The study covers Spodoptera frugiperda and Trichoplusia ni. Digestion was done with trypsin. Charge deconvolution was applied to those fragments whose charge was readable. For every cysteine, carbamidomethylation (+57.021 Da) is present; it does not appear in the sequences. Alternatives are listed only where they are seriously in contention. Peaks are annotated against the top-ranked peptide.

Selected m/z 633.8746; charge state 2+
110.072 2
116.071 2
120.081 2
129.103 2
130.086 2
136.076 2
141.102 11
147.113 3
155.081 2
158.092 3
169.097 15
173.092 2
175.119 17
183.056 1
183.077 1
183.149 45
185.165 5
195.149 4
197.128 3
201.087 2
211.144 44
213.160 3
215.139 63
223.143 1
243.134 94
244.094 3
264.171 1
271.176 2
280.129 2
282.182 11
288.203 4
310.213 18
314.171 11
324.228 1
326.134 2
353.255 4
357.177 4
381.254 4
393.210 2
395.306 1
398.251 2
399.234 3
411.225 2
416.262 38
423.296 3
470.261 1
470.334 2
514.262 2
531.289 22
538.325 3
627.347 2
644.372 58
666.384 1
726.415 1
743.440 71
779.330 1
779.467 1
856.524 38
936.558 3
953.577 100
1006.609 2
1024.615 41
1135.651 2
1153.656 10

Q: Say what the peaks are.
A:
ion	m/z
y1	175.119
y2	288.203
y3	416.262
y4	531.289
y5	644.372
y6	743.440
y7	856.524
y8	953.577
y9	1024.615
y10	1153.656
b2	243.134
b3	314.171
b4	411.225
y1-NH3	158.092
y2-NH3	271.176
y3-H2O	398.251
y3-NH3	399.234
y4-NH3	514.262
y5-NH3	627.347
y6-NH3	726.415
y8-NH3	936.558
y9-H2O	1006.609
y10-H2O	1135.651
b4-H2O	393.210
a2	215.139
internal AP-CO	141.102
internal AP	169.097
internal EA-CO	173.092
internal EA-H2O	183.077
internal PL-CO	183.149
internal LV-CO	185.165
internal EA	201.087
internal PL	211.144
internal LV	213.160
internal DQ	244.094
internal APL	282.182
internal PLV	310.213
internal LDQ	357.177
internal PLVL	423.296
internal LDQL	470.261
internal PLVLD	538.325
internal PLVLDQ	666.384

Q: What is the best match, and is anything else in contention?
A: IEAPLVLDQLR, probability 0.99

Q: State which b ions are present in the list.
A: b2, b3 and b4.

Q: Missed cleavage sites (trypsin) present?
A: Count: 0.